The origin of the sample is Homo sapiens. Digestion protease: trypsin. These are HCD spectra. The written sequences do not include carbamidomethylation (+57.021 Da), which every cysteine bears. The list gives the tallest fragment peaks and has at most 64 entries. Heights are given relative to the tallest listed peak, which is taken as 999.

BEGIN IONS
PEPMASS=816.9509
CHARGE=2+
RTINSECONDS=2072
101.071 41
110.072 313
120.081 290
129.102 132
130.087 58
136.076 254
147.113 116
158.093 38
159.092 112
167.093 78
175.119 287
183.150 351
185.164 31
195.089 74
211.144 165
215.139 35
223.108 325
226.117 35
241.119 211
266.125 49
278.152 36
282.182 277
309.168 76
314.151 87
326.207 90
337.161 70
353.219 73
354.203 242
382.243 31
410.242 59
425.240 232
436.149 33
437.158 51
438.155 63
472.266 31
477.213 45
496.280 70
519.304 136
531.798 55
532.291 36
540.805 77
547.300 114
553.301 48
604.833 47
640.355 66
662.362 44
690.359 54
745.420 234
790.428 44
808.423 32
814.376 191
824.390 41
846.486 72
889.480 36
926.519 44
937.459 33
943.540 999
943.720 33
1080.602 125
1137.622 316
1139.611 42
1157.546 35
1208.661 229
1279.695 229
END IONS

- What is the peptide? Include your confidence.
  1) (ac)-TPIAAGHPSMNLLLR: 99%

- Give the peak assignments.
  y1 = 175.119 | y7 = 846.486 | y8 = 943.540 | y9 = 1080.602 | y9++ = 540.805 | y10 = 1137.622 | y11 = 1208.661 | y11++ = 604.833 | y12 = 1279.695 | y12++ = 640.355 | y14++ = 745.420 | b2 = 241.119 | b3 = 354.203 | b4 = 425.240 | b5 = 496.280 | b6 = 553.301 | b7 = 690.359 | y1-NH3 = 158.093 | y8-NH3 = 926.519 | y9-H2O++ = 531.798 | y9-NH3++ = 532.291 | b2-H2O = 223.108 | a3 = 326.207 | a7 = 662.362 | int GH-CO = 167.093 | int PI-CO = 183.150 | int GH = 195.089 | int PI = 211.144 | int AGH = 266.125 | int PIA = 282.182 | int AAGH = 337.161 | int PIAA = 353.219 | int PIAAG = 410.242 | int PIAAGH = 547.300 | H immonium = 110.072

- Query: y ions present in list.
  y1, y7, y8, y9, y10, y11, y12 and y14.